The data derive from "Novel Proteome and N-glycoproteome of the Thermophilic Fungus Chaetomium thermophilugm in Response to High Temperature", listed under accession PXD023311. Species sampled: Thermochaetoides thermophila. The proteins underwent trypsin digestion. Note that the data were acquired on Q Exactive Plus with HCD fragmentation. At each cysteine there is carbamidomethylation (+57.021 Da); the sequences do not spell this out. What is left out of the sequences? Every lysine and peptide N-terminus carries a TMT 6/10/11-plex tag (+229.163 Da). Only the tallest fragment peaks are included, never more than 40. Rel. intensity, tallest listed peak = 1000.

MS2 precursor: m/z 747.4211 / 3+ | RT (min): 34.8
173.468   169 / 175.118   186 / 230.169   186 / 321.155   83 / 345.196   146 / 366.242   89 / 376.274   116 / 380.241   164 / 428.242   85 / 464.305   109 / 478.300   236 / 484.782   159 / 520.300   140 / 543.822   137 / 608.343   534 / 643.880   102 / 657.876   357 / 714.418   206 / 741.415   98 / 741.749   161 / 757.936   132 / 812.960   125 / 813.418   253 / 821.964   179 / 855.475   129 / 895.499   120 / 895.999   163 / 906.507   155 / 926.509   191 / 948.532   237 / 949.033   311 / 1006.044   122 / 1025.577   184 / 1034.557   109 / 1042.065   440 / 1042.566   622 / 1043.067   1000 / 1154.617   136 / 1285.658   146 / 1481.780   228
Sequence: DGKPVMEVISQFLYR (prob. 0.99)
Modifications: only the fixed ones
Elemental formula: C97[13C]8H168N22[15N]2O27S
Calculated mass: 2239.2441 Da
Precursor error: -1.2 ppm
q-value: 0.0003
Protein: Fatty acid synthase subunit beta (CTHT_0037750, G0S867)
Position in protein: 1423-1437
Species: Chaetomium thermophilum
Order not shown by the fragments: G2-K3, P4-V5, L13-Y14
Peak labels: 175.12 (y1+); 230.17 (cleaved tag); 321.16 (y2-NH3+); 345.20 (b1+); 380.24 (b3++); 478.30 (b5++); 543.82 (b6++); 608.34 (b7++); 657.88 (b8++); 714.42 (b9++); 741.42 (p-H2O+++); 741.75 (p-NH3+++); 757.94 (b10++); 812.96 (b11-H2O++); 813.42 (y6+); 821.96 (b11++); 895.50 (b12++); 896.00 (b12++ isotope); 926.51 (y7+); 948.53 (y14++); 949.03 (y14++ isotope); 1025.58 (y8+); 1154.62 (y9+); 1285.66 (y10+); 1481.78 (y12+)